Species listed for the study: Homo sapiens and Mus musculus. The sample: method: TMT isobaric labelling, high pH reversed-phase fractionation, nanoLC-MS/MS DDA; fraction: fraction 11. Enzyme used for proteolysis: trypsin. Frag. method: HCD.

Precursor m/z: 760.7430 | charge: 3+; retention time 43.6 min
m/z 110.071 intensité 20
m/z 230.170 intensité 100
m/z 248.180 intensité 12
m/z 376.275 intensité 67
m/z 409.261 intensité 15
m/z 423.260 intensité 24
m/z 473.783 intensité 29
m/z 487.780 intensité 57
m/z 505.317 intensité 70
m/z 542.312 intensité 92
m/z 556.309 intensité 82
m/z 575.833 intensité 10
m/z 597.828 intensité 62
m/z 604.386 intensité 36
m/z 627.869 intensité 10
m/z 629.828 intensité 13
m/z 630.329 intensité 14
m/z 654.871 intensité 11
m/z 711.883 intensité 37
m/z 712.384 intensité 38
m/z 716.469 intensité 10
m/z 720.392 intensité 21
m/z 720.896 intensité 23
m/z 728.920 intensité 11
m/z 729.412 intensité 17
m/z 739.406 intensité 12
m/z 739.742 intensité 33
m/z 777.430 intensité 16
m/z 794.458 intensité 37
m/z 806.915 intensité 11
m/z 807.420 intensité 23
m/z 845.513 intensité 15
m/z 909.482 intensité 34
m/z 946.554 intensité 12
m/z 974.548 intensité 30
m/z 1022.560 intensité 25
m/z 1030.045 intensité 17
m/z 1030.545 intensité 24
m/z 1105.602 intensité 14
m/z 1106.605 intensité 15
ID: [TMT6plex]-K[TMT6plex]EEEHM[Oxidation]IDW[Trp->Kynurenin]VEK[TMT6plex] (probable)
Modifications: a TMT 6/10/11-plex tag on the N-terminus, a TMT 6/10/11-plex tag on K1, oxidation on M6, oxidation to kynurenine on W9 and a TMT 6/10/11-plex tag on K12 | Theoretical neutral mass: 2279.2076 Da | Mass error: -0.2 ppm | Bonds covered: 10 of 11 | Taxon: Mus musculus | Measured neutral mass: 2279.207 Da
Matched peaks:
| m/z | ion |
|---|---|
| 376.28 | y1 |
| 505.32 | y2 |
| 604.39 | y3 |
| 794.46 | y4 |
| 909.48 | y5 |
| 716.47 | b2 |
| 845.51 | b3 |
| 423.26 | b3(2+) |
| 974.55 | b4 |
| 487.78 | b4(2+) |
| 556.31 | b5(2+) |
| 629.83 | b6(2+) |
| 777.43 | y4-NH3 |
| 1105.60 | y7-CH4SO |
| 946.55 | a4 |
| 739.41 | precursor-CH4SO(3+) |
| 110.07 | Imm-H |
| 230.17 | intact tag |
| 630.33 | b6(2+) isotope |
| 1106.61 | y7-CH4SO isotope |